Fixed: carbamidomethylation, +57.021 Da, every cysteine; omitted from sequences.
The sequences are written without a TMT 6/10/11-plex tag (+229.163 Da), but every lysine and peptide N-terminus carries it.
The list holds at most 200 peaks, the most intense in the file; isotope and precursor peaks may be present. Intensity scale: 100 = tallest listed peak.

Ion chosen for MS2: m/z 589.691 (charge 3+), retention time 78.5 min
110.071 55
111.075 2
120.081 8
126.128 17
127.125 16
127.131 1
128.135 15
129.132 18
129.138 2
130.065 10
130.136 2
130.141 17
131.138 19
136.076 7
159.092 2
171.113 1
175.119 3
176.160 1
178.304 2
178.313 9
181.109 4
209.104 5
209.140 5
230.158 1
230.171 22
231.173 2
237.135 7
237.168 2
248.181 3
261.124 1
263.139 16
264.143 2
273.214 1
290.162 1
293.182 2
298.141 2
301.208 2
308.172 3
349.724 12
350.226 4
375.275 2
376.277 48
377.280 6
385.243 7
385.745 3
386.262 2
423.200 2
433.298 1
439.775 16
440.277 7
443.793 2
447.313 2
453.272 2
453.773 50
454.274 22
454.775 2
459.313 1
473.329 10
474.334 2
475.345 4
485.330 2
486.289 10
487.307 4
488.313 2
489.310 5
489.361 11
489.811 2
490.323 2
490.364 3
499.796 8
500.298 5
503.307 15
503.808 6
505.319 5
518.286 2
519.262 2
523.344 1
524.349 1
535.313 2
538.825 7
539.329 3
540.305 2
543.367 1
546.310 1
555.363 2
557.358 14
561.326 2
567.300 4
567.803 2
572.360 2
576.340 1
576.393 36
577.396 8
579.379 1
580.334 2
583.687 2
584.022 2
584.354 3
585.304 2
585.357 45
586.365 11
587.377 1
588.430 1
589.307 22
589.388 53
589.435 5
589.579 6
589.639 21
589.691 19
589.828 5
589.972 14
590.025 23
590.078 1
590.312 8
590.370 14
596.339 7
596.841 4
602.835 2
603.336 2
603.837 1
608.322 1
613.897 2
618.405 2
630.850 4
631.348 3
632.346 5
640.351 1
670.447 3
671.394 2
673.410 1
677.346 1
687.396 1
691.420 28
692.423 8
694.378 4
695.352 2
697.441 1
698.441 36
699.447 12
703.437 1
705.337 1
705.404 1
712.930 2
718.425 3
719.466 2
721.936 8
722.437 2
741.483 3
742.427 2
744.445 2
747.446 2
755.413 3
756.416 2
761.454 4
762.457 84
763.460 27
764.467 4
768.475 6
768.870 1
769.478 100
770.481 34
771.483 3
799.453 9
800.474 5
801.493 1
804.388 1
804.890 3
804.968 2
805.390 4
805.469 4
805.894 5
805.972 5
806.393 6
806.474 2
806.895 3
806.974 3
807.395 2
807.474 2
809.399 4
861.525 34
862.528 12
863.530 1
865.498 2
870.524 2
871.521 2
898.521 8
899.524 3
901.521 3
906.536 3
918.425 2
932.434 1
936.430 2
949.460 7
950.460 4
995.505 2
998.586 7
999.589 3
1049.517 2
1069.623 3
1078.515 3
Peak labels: 769.478 b7, 762.457 y5, 110.071 imm H, 453.773 b8^2, 376.277 y1, 585.357 b5, 576.393 y3, 698.441 b6, 770.481 b7+i, 861.525 y6, 691.420 y4, 763.460 y5+i, 590.025 precursor^3+i, 230.171 whole tag, 454.274 b8^2+i, 131.138 reporter ion, 589.691 precursor^3, 129.132 reporter ion, 126.128 reporter ion, 130.141 reporter ion, 127.125 reporter ion, 128.135 reporter ion, 503.307 b9^2, 557.358 a5, 699.447 b6+i, 862.528 y6+i, 586.365 b5+i, 489.361 y2, 486.289 b4, 499.796 y7^2, 577.396 y3+i, 692.423 y4+i, 596.339 b11^2, 237.135 internal HV, 538.825 b10^2, 998.586 y7, 377.280 y1+i, 503.808 b9^2+i, 500.298 y7^2+i, 209.140 internal HV-CO, 209.104 internal AH, 181.109 internal AH-CO, 596.841 b11^2+i, 764.467 y5+2i, 630.850 b12-H2O^2, 906.536 b8, 771.483 b7+2i, 999.589 y7+i, 308.172 internal AHV, 1069.623 y8, 490.364 y2+i, 741.483 a7, 539.329 b10^2+i, 631.348 b12-H2O^2+i, 670.447 a6, 584.354 precursor-H2O^3+2i, 583.687 precursor-H2O^3, 584.022 precursor-H2O^3+i, 744.445 y5-H2O, 301.208 b1, 231.173 whole tag+i, 111.075 imm H+i, 454.775 b8^2+2i, 423.200 internal HVAD, 535.313 y8^2, 129.138 reporter ion, 130.136 reporter ion, 673.410 y4-H2O, 127.131 reporter ion, 687.396 b13-H2O^2, 863.530 y6+2i, 171.113 internal VA, 273.214 a1
Proposed sequence: AGAGVIAHVADSIK
P(correct): 99%
Competing matches: none
PTMs: only the fixed ones
Elemental formula: C73[13C]8H137N19[15N]2O22
Calculated mass: 1766.0456 Da
Matched intensity: 66%
Bond coverage: 11 of 13
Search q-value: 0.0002
Precursor neutral mass: 1766.051 Da
Order taken from the database: G2-G4

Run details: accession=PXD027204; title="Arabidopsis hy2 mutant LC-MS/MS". The sample is from Arabidopsis thaliana. The sample: strain: Col-4; material: seedlings; genotype: wild type; medium: half-strength Murashige and Skoog, 1% sucrose, agar; fraction: 5. Enzyme: trypsin. MS/MS on Orbitrap Fusion Lumos, fragmentation by HCD.